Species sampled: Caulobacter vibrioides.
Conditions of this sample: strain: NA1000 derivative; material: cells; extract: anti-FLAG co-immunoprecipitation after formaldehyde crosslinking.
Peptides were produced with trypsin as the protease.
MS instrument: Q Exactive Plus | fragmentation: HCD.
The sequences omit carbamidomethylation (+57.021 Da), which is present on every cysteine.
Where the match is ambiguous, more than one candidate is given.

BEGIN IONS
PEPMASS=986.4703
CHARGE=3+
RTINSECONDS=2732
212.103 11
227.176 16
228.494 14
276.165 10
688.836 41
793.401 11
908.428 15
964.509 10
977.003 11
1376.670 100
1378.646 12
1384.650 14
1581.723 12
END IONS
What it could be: {"IISGEDKMCFAVTEPNSGLDTSSLETR": "60%"}
Precursor neutral mass: 2956.389 Da
What each peak is: 212.103 -> internal-PN, 227.176 -> b2, 276.165 -> y2, 688.836 -> y13++, 793.401 -> y7, 908.428 -> y8, 1376.670 -> y13, 1581.723 -> b14